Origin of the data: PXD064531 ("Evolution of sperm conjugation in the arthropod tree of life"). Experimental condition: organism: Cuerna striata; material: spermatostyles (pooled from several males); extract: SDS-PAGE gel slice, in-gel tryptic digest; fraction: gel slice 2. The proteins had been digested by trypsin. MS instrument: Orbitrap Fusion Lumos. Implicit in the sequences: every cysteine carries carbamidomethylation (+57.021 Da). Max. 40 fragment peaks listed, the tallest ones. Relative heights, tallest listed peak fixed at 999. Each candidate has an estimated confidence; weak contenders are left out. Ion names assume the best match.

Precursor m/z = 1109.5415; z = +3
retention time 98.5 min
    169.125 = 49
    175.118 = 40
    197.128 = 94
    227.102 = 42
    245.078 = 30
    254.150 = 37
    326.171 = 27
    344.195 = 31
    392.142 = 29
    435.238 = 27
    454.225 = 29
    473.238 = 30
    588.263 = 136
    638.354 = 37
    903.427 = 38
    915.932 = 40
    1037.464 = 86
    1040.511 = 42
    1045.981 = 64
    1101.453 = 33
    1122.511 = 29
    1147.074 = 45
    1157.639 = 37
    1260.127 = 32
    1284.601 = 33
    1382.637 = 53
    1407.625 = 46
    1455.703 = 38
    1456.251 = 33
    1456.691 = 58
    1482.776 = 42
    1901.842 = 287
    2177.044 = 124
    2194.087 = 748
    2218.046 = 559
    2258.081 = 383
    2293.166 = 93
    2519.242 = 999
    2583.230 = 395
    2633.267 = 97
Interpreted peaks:
mz,ion
175.12,y1 +R
435.24,y3 +YP
1101.45,y9
2258.08,y20
2583.23,y23 +PEV
254.15,b3 +GVP
1037.46,y9-CH4SO
2194.09,y20-CH4SO
2293.17,y21-CH4SO
2519.24,y23-CH4SO
ID: GVPVFEDPEVPPPRPTSPVLDM[Oxidation]ASMTEYPR
Chance of being right: 40%
Alternative assignments: GVPVFEDPEVPPPRPTSPVLDMASM[Oxidation]TEYPR (confidence 20%); none of these (confidence 40%)
Measured neutral mass: 3325.603 Da